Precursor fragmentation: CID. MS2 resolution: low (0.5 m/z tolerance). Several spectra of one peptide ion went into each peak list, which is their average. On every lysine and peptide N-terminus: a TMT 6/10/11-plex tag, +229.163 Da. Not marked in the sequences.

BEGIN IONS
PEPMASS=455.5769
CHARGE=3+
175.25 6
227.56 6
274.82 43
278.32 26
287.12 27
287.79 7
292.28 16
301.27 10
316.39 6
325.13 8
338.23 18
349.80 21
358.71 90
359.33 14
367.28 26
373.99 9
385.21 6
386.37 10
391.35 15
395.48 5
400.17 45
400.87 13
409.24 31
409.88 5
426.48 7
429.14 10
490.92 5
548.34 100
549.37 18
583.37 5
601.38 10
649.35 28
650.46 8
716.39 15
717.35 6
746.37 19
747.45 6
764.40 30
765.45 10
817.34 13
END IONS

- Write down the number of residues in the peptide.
  The peptide is 9 residues long.

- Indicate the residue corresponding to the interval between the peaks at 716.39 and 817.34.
  gap=100.95; residue=threonine (T); residue mass=101.05

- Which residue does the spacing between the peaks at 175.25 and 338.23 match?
  Between the peaks lies a gap of 162.98, matching tyrosine (Y), for which the residue mass is 163.06.

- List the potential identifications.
  HSFDTPLYR, 0.99

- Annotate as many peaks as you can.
  175.25 -> y1; 227.56 -> b2^2; 274.82 -> y4^2; 301.27 -> b3^2; 316.39 -> y5-18^2; 325.13 -> y5^2; 338.23 -> y2; 349.80 -> b4-18^2; 358.71 -> b4^2; 367.28 -> b1; 400.17 -> b5-18^2; 409.24 -> b5^2; 490.92 -> y8-18^2; 548.34 -> y4; 549.37 -> y4+i; 583.37 -> b3-18; 601.38 -> b3; 649.35 -> y5; 650.46 -> y5+i; 716.39 -> b4; 717.35 -> b4+i; 746.37 -> y6-18; 747.45 -> y6-18+i; 764.40 -> y6; 765.45 -> y6+i; 817.34 -> b5

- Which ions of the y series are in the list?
  y1, y2, y4, y5 and y6.